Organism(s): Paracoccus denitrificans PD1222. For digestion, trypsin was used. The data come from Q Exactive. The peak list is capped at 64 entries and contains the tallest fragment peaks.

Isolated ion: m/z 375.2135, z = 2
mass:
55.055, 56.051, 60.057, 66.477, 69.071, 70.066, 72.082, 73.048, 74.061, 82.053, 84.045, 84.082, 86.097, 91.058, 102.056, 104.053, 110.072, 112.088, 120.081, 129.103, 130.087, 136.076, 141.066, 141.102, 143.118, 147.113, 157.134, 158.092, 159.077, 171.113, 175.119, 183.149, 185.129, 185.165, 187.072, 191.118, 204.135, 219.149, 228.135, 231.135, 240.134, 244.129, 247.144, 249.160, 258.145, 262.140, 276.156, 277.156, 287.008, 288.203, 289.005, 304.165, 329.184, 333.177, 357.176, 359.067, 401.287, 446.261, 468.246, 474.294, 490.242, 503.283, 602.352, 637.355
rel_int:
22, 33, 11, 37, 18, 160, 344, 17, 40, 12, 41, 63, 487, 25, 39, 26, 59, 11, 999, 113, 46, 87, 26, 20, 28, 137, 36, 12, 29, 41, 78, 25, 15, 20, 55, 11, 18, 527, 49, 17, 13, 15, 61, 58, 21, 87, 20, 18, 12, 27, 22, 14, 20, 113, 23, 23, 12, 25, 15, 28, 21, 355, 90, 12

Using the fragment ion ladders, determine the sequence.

The precursor ion (m/z 375.2135, charge 2+) has a neutral mass of 748.412 Da.

y-ion series, C-terminus onward, starting at 19.018 (water plus a proton):
y1 147.113: +128.095 = K
y2 276.156: +129.043 = E
y3 333.177: +57.021 = G
y4 446.261: +113.084 = L/I
y5 503.283: +57.022 = G
y6 602.352: +99.069 = V
Remainder from the last y ion to MH+: 147.07 = F

b series read N-terminus first; origin at a proton (1.007):
b2 247.144: +246.137 = perhaps F + V (order unknown)
b3 304.165: +57.021 = G

The matched sequence, FVGLGEK, has a theoretical mass of 748.412 Da. These steps cannot tell L from I.

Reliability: very strong
Explained peaks:
m/z 72.082: imm V
m/z 84.045: imm E-H2O
m/z 84.082: imm K-NH3
m/z 86.097: imm L/I
m/z 102.056: imm E
m/z 120.081: imm F
m/z 129.103: y1-H2O
m/z 130.087: y1-NH3
m/z 143.118: GL-CO internal
m/z 147.113: y1
m/z 159.077: GE-CO internal
m/z 171.113: GL internal
m/z 187.072: GE internal
m/z 219.149: a2
m/z 228.135: GLG internal
m/z 247.144: b2
m/z 258.145: y2-H2O
m/z 276.156: y2
m/z 304.165: b3
m/z 333.177: y3
m/z 357.176: GLGE internal
m/z 446.261: y4
m/z 503.283: y5
m/z 602.352: y6